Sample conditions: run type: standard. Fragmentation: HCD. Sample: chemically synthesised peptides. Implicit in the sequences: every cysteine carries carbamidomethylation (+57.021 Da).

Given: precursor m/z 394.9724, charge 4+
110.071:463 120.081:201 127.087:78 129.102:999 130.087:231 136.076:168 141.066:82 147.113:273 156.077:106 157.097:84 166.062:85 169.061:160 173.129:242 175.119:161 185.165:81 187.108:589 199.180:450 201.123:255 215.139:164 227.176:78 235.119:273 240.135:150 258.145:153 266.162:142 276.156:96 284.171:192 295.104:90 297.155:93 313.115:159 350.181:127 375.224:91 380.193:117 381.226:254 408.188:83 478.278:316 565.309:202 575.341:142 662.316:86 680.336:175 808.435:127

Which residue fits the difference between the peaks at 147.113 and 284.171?
Gap 137.058: histidine (H), residue mass 137.059.

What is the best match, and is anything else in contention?
LLEGGSLVKDSPPHK
Assignment confidence: high
Not ruled out: none

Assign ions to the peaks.
mz,ion
110.071,Imm-H
129.102,y1-H2O+
130.087,y1-NH3+
147.113,y1+
199.180,a2+
227.176,b2+
240.135,int GSL-H2O
258.145,int GSL
266.162,y2-H2O+
284.171,y2+
381.226,y3+
478.278,y4+
565.309,y5+
680.336,y6+
808.435,y7+

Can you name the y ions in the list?
y1, y2, y3, y4, y5, y6 and y7.